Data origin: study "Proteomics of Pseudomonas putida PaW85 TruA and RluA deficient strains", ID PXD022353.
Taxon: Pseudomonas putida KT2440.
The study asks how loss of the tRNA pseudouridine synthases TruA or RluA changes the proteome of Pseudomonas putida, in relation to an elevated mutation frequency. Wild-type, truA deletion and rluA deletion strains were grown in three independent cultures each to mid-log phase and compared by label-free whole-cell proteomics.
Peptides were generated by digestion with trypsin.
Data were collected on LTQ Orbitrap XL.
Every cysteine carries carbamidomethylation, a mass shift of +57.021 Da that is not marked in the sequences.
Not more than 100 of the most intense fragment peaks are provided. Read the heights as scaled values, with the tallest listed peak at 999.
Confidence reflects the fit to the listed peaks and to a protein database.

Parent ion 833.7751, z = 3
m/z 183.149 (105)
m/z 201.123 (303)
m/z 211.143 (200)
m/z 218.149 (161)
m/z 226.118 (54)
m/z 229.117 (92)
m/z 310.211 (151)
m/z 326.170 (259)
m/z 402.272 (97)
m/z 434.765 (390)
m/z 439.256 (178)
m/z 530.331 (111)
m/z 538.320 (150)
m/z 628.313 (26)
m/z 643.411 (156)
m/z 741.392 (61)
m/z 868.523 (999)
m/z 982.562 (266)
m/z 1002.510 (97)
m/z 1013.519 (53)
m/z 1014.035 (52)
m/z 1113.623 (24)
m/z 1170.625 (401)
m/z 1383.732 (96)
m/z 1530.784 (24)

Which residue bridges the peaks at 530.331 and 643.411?
A difference of 113.080 is observed; it matches leucine or isoleucine (L/I), residue mass 113.084.

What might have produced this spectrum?
DLPLVSACIFGGVGMNPQIQAIAK
Probability correct: 99%

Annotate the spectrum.
183.149: int. LP-CO, 201.123: a2, 211.143: int. LP, 218.149: y2, 226.118: int. PQ, 229.117: b2, 310.211: int. PLV, 326.170: b3, 402.272: y4, 434.765: y8^2, 439.256: b4, 530.331: y5, 538.320: b5, 628.313: int. PLVSAC, 643.411: y6, 868.523: y8, 982.562: y9, 1113.623: y10, 1170.625: y11, 1383.732: y14, 1530.784: y15

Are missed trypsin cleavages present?
Zero.

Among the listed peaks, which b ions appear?
b2, b3, b4 and b5.